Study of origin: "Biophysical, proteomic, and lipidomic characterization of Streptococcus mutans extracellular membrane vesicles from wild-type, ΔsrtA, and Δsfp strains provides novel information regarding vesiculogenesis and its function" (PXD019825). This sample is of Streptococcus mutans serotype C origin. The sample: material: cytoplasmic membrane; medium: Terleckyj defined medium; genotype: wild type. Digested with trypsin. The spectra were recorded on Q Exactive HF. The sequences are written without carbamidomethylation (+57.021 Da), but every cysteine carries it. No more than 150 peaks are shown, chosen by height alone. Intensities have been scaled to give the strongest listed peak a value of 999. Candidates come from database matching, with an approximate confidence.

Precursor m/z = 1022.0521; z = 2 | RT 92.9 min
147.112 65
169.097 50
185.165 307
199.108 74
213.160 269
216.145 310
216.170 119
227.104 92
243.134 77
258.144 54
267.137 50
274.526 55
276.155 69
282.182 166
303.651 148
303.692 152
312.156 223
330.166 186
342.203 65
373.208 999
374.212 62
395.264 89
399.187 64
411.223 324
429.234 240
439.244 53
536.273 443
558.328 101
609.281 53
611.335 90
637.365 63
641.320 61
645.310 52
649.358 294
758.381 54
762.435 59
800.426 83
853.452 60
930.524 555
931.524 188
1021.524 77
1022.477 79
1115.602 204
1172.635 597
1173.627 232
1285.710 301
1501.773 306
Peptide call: VIESLSELGGQPAILYPEK
ID confidence: almost certain, 99%
Theoretical neutral mass: 2042.0936 Da; Explained intensity: 80%; Bonds covered: 14 of 18; Protein's organism: Streptococcus mutans; Observed mass: 2042.090 Da
Ions assigned:
147.112,y1
169.097,PA internal
185.165,a2
199.108,PE-CO internal
213.160,b2
227.104,PE internal
243.134,IE internal
258.144,y2-H2O
276.155,y2
282.182,PAI internal
312.156,IES-H2O internal
330.166,IES internal
342.203,b3
373.208,y3
374.212,y3 isotope
395.264,PAIL internal
411.223,b4-H2O
429.234,b4
536.273,y4
558.328,PAILY internal
611.335,b6-H2O
649.358,y5
758.381,b7
762.435,y6
853.452,b8-H2O
930.524,y8
931.524,y8 isotope
1115.602,y10
1172.635,y11
1285.710,y12
1501.773,y14